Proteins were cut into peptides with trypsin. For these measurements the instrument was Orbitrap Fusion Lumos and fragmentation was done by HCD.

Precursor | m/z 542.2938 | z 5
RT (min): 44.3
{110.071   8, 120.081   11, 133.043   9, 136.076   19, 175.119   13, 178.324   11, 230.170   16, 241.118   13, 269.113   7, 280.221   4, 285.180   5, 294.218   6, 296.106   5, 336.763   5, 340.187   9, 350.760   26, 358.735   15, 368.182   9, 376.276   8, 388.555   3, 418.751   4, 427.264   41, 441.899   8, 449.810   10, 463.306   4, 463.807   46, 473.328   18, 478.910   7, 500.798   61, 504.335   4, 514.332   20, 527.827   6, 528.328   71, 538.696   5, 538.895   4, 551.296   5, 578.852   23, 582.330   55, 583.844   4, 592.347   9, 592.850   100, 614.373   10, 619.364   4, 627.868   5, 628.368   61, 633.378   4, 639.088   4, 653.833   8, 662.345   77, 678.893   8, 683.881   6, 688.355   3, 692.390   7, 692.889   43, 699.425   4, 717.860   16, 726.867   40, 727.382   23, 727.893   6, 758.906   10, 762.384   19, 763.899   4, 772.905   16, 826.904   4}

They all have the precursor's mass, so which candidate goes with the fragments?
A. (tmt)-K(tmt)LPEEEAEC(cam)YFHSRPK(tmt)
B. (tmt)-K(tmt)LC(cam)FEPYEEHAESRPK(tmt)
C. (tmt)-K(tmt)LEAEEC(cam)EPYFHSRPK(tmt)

Choice A, (tmt)-K(tmt)LPEEEAEC(cam)YFHSRPK(tmt). b and y ions matched in the spectrum: 21 for A, 5 for B and 11 for C.

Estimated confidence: high
Ions assigned:
b6^2	592.850
y8^2	662.345
b5^2	528.328
y6^2	500.798
b7^2	628.368
y7^2	582.330
b4^2	463.807
b8^2	692.889
y5^2	427.264
y9^2	726.867
b2^2	350.760
y10^2	762.384
imm(Y)	136.076
y2	473.328
y9-H2O^2	717.860
intact tag	230.170
b9^2	772.905
y4^2	358.735
imm(F)	120.081
imm(C(cam))	133.043
int(LPE)	340.187
y1	376.276
y8-NH3^2	653.833
imm(H)	110.071
y8^3	441.899
b8-H2O^2	683.881
b1^2	294.218
prec-H2O^5	538.696
y5^3	285.180
prec-NH3^5	538.895
b7-H2O^2	619.364
y5-NH3^2	418.751
y11^2	826.904
b9-H2O^2	763.899
b6-H2O^2	583.844
y7^3	388.555